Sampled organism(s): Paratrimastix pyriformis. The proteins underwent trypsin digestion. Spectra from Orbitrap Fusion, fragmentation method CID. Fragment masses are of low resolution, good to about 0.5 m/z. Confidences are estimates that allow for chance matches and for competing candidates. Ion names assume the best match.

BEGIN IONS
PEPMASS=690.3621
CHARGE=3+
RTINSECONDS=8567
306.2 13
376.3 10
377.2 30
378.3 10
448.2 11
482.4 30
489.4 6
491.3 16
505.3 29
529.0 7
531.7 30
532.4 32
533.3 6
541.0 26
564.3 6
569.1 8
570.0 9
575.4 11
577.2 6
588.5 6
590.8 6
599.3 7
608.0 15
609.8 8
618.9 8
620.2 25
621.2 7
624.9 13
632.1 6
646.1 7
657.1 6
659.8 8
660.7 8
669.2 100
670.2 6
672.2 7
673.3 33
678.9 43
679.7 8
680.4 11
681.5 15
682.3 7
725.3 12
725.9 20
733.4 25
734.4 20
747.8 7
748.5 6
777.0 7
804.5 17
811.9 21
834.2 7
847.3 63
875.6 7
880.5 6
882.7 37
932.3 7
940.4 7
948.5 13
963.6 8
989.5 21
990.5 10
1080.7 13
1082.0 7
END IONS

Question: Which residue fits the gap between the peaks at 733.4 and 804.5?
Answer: Gap: 71.1 | Match: alanine (A) | Residue mass: 71.0

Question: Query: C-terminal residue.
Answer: Arginine, R.

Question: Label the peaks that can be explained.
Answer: 306.2 is y_2, 377.2 is y_3, 448.2 is y_4, 505.3 is y_5, 620.2 is y_6, 733.4 is y_7, 804.5 is y_8, 989.5 is y_10, 680.4 is b_4, 880.5 is b_6, 491.3 is b_7(2+), 1080.7 is b_8, 541.0 is b_8(2+), 669.2 is b_11(2+), 811.9 is b_14(2+), 882.7 is b_16(2+), 963.6 is b_7-H2O, 847.3 is b_15(2+) or y_17(2+), 378.3 is y_3 13C, 621.2 is y_6 13C, 990.5 is y_10 13C

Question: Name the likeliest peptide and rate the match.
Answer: (+229.16)-FVGFEATVGQALDGAAMR (prob. 99%)

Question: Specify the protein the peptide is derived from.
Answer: Uncharacterized protein (PAPYR_1803, A0ABQ8URB5), residues 599 to 616.